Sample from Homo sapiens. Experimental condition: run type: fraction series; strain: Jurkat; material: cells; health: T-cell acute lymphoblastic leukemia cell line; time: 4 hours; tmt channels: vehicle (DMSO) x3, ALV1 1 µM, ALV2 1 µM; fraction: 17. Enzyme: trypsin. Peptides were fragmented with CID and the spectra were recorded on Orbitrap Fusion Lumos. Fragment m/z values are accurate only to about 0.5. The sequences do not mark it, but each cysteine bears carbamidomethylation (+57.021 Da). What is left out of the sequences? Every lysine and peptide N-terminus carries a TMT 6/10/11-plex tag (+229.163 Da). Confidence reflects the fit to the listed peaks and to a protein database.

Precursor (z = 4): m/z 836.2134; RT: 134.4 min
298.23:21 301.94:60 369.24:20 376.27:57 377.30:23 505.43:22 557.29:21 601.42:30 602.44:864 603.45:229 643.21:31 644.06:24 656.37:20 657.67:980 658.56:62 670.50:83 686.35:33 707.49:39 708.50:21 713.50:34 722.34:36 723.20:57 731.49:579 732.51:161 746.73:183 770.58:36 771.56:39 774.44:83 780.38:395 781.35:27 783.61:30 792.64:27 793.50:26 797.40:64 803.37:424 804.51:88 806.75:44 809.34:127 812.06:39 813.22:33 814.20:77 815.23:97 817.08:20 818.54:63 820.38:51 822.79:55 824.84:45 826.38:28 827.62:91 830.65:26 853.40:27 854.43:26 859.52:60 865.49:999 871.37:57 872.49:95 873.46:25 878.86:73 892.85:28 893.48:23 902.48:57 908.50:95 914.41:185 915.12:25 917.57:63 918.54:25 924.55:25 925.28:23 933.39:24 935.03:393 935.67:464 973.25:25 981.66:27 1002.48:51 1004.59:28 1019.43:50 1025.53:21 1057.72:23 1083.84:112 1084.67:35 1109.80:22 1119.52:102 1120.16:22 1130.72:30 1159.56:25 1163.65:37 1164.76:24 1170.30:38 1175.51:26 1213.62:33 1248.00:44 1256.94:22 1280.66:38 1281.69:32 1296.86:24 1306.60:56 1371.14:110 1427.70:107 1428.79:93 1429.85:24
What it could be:
- GVSEAAVLKPSEELPAEATSSVEPEK: 99%
Modifications: only the fixed ones
Chemical formula: C138[13C]12H248N31[15N]3O50
Precursor mass error: +0.7 ppm
Matched intensity: 37%
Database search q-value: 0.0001
From protein: SR-related and CTD-associated factor 4 (SCAF4, O95104)
Position in protein: 1112-1137
Taxon: Homo sapiens
Residues whose order the peaks leave open: G1-K9, P10-L14, P15-E17, E23-P24
Fragment annotation:
376.27: y_1
505.43: y_2
731.49: y_4
830.65: y_5
917.57: y_6
1004.59: y_7
657.67: b_9(2+)
935.03: b_14(2+)
1083.84: b_17(2+)
1119.52: b_18(2+)
1256.94: b_21(2+)
713.50: y_4-H2O
602.44: y_3 or b_4
1371.14: y_22(2+) or b_23(2+)
732.51: y_4 iso1
918.54: y_6 iso1